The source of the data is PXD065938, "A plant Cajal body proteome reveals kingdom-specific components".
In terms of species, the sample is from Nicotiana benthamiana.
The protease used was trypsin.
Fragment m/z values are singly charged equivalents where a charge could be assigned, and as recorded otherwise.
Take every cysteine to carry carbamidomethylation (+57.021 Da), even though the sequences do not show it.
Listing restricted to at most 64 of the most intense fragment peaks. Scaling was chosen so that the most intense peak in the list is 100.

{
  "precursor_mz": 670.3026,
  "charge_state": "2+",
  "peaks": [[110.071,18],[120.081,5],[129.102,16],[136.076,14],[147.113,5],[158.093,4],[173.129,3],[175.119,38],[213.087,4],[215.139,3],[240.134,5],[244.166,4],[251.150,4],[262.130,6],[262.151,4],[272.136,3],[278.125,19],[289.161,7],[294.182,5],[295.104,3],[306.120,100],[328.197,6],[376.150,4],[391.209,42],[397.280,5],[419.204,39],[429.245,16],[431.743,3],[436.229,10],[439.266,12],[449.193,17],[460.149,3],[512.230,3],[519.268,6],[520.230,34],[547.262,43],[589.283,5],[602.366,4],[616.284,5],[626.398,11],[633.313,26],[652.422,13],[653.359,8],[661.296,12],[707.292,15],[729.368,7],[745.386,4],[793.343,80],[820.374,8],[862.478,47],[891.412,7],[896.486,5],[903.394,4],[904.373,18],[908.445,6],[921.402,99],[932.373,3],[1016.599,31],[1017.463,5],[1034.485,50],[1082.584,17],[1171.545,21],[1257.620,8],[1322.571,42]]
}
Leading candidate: (-17.03)-QGHLQCLACNR
Probability correct: 99%
PTMs: cyclisation to pyroglutamate on the N-terminus; Formula: C53H86N20O17S2; Theoretical neutral mass: 1338.5921 Da; Backbone bonds with an ion: 9 of 10; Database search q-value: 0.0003; Measured neutral mass: 1338.591 Da
Fragment matches: Imm-H 110.07; y_1-NH3 158.09; y_1 175.12; int(HL) 251.15; y_2-NH3 272.14; a_3 278.13; y_2 289.16; b_3 306.12; a_4 391.21; b_4 419.20; int(GHLQ) 436.23; y_3 449.19; a_5 519.27; y_4 520.23; b_5 547.26; y_5-NH3 616.28; y_5 633.31; parent-H2O++ 661.30; b_6 707.29; y_6 793.34; b_7 820.37; b_8 891.41; y_7-NH3 904.37; y_7 921.40; y_8-NH3 1017.46; y_8 1034.49; y_9 1171.55